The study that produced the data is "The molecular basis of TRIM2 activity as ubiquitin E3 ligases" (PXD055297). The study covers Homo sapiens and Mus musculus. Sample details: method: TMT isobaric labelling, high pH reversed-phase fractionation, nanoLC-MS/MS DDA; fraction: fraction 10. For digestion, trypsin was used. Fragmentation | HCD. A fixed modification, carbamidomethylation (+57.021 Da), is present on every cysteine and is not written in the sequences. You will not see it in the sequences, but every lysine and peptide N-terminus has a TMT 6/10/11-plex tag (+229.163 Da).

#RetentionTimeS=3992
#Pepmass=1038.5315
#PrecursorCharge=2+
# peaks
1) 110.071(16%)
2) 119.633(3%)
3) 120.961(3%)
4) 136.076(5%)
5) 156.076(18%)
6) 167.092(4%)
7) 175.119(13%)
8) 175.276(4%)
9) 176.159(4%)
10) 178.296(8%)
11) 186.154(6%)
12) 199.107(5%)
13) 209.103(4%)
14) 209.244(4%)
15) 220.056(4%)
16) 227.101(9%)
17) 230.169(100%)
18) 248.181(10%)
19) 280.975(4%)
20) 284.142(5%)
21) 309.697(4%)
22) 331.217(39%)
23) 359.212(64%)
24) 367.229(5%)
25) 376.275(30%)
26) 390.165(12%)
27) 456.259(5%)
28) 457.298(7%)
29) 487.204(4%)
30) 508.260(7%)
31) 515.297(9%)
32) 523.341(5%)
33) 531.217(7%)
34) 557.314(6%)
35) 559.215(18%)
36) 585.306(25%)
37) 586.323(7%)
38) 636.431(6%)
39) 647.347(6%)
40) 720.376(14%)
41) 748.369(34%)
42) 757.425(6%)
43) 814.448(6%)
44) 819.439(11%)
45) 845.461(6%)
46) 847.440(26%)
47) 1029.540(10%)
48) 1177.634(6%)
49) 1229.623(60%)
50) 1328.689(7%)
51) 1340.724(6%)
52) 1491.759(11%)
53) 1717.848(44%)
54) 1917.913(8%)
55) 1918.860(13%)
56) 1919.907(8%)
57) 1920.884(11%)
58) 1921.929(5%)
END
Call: EPEYVPWTATSGPSGIR (almost certain, 99%)
Modifications: only the fixed ones | Chemical formula: C91[13C]4H143N22[15N]O29 | Error: -2.0 ppm | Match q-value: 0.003 | Taxon: Mus musculus
Marked peaks:
- 136.076: imm Y
- 175.119: y1+
- 199.107: int. PE-CO
- 227.101: int. PE
- 230.169: tag ion
- 331.217: a1+
- 359.212: b1+
- 390.165: int. PEY
- 456.259: b2+
- 557.314: a3+
- 585.306: b3+
- 586.323: y6+
- 720.376: a4+
- 748.369: b4+
- 819.439: a5+
- 847.440: b5+
- 1229.623: y12+
- 1328.689: y13+
- 1491.759: y14+
- 1717.848: y16+